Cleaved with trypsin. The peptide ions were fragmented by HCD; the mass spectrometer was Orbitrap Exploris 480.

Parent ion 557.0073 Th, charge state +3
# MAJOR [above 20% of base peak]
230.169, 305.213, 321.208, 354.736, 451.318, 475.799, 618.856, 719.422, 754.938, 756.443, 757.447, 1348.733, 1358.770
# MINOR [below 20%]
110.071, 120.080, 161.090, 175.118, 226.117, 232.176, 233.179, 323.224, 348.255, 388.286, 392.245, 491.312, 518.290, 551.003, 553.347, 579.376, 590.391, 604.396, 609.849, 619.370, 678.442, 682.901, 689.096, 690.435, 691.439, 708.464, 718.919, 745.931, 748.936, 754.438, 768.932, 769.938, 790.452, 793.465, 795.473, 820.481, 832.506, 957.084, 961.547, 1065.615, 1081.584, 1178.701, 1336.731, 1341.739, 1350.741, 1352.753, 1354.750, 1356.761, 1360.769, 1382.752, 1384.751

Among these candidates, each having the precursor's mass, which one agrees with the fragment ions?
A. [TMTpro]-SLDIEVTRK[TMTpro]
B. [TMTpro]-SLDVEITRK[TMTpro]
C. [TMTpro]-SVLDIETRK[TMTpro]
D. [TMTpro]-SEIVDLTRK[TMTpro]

C, [TMTpro]-SVLDIETRK[TMTpro].

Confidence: firm
Fragment annotation: y1 451.318; y3 708.464; y3^2 354.736; y5^2 475.799; y6 1065.615; y7 1178.701; b1 392.245; b2 491.312; b3 604.396; b4 719.422; b5 832.506; b6 961.547; b8^2 609.849; y2-17 590.391; y3-17 691.439; y4-17 820.481; parent-18^3 551.003; tag ion 305.213